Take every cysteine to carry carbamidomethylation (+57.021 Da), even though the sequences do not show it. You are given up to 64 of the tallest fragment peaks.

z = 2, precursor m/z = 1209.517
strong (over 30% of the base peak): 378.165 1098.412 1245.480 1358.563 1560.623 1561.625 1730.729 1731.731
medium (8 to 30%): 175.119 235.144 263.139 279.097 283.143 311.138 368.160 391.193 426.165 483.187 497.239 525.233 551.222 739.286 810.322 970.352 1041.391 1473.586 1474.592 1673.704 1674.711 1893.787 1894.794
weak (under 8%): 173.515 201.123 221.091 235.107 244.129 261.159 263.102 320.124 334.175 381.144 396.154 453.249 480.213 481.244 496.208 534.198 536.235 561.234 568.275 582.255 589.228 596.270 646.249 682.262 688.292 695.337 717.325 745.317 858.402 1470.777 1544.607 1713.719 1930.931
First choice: VYDFYGISDIFGACAGMCSER, probability 99%
Modifications: only the fixed ones
Chemical formula: C105H152N26O34S3
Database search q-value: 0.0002
Species: Acetivibrio thermocellus
Precursor neutral mass: 2417.019 Da
Ions assigned: 1561.625: y14 iso1; 1560.623: y14; 1245.480: y11; 1731.731: y16 iso1; 378.165: b3; 1098.412: y10; 1730.729: y16; 1358.563: y12; 1474.592: y13 iso1; 426.165: int YDF; 970.352: y8; 235.144: a2; 739.286: y6; 810.322: y7; 1473.586: y13; 483.187: int DFYG; 175.119: y1; 263.139: b2; 1674.711: y15 iso1; 551.222: y4; 1041.391: y9; 1673.704: y15; 311.138: int FY; 279.097: int YD; 283.143: int FY-CO; 525.233: b4; 497.239: a4; 368.160: int FYG; 391.193: y3; 1893.787: y17; 235.107: int DF-CO; 263.102: int DF; 858.402: b7; 745.317: b6; 534.198: y4-NH3; 481.244: int FYGI; 261.159: int IF; 682.262: y5; 334.175: int YGI; 201.123: int IS; 221.091: int YG; 688.292: b5; 717.325: a6; 589.228: int YDFY

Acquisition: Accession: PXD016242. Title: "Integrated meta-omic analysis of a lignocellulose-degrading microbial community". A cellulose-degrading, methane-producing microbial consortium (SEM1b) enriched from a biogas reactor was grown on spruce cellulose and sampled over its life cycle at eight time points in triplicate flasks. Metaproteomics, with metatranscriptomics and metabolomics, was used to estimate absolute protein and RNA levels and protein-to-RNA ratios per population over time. Conditions of this sample: organism: SEM1b microbial consortium (Ruminiclostridium thermocellum, Coprothermobacter proteolyticus, Methanothermobacter thermautotrophicus and others); material: cells from culture; medium: spruce cellulose medium; time: 13 h. Digested with trypsin. These are HCD spectra acquired on Q Exactive.